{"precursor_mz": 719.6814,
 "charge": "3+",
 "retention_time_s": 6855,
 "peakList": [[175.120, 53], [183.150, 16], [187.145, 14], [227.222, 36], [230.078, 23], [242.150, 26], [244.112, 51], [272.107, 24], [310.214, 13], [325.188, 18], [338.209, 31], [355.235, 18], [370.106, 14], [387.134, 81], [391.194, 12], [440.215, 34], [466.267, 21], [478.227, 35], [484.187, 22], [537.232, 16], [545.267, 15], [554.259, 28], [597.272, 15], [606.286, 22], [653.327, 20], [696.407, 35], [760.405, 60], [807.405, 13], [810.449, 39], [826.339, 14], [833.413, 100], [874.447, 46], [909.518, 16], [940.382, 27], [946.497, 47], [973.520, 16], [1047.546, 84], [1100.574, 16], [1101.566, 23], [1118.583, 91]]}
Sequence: (+26.02)-NMDPLNDNVATLLNQSTDR
Confidence: 0.85
Also possible: another sequence or form, 0.15
Precursor error: +2.6 ppm | Share of listed intensity explained: 66% | Source protein: Myosin-9 isoform X1 (myh9b, A0AC58J082) | Location: 593-611 | Protein's organism: Danio rerio | Residues the ladder does not order: N1-M2, N6-D7, L13-N14, T17-D18
Matched peaks:
833.41,y7
1118.58,y10
1047.55,y9
387.13,b3
175.12,y1
244.11,a2
946.50,y8
478.23,y4
440.22,internal-DPLN
554.26,internal-PLNDN
940.38,b8
272.11,b2
1101.57,y10-NH3
230.08,internal-ND
606.29,y5
484.19,b4
653.33,internal-PLNDNV
325.19,internal-PLN
1100.57,y10-H2O
597.27,b5
370.11,b3-NH3
826.34,b7
391.19,y3

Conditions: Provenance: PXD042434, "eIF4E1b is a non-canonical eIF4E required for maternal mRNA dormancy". Sampled organism(s): Danio rerio. Digestion enzyme: trypsin. Which fragmentation method? HCD.